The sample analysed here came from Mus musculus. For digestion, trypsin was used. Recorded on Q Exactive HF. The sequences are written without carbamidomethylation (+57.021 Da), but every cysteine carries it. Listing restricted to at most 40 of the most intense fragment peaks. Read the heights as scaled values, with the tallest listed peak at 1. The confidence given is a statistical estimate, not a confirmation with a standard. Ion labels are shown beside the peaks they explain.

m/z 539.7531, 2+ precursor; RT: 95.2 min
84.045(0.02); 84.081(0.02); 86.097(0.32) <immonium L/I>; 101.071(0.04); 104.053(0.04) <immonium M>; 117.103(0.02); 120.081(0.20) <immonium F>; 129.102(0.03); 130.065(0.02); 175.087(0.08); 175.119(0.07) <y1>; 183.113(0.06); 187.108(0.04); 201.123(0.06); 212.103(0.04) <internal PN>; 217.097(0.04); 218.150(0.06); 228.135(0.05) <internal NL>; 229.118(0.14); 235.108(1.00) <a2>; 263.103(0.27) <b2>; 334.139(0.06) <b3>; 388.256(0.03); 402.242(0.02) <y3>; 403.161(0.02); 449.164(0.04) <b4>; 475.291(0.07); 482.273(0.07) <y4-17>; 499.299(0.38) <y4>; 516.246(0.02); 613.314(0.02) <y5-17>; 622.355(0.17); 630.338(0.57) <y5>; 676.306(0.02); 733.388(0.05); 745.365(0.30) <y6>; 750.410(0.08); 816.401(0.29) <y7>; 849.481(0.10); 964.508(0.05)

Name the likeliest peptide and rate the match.
DFADMPNLR, 0.99
Further peaks fit a co-eluting peptide: LDVQFSGLAK, charge 2, m/z 539.30; its peaks: y2 218.150, b2 229.118, y4 388.256, y5 475.291, y6 622.355, y7 750.410, y8 849.481, y9 964.508